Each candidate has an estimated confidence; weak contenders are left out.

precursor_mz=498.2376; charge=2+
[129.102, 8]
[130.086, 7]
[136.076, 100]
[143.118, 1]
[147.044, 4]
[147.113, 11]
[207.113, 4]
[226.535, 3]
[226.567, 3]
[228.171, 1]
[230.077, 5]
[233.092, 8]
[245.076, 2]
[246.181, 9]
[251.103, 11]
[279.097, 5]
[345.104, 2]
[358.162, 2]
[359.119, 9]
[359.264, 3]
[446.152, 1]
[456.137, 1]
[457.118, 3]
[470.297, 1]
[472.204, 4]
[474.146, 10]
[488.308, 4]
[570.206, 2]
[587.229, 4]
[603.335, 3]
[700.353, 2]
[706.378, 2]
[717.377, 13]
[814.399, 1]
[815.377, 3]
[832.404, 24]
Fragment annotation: 147.113 y1, 246.181 y2, 359.264 y3, 488.308 y4, 603.335 y5, 717.377 y6, 832.404 y7, 279.097 b2, 129.102 y1-H2O, 130.086 y1-NH3, 228.171 y2-H2O, 470.297 y4-H2O, 700.353 y6-NH3, 814.399 y7-H2O, 815.377 y7-NH3, 251.103 a2, 230.077 int DN, 245.076 int DE, 345.104 int DND, 358.162 int DEI, 359.119 int NDE, 472.204 int NDEI, 474.146 int DNDE, 136.076 imm Y
Rank 1: YDNDEIVK, 0.99
PTMs: none
Formula: C43H66N10O17
Theoretical neutral mass: 994.4607 Da
Explained intensity: 87%
Backbone bonds with an ion: 7 of 7
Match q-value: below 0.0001
Source protein: ABC-type dipeptide transport system, periplasmic component (Ferpe_0409, H9UAK6)
Protein's organism: Fervidobacterium pennivorans
Precursor neutral mass: 994.461 Da

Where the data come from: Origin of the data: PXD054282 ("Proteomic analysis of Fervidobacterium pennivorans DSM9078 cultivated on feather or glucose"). This one is from Fervidobacterium pennivorans DSM 9078. Protein digestion was performed with trypsin. Analysis was carried out on Orbitrap Exploris 480.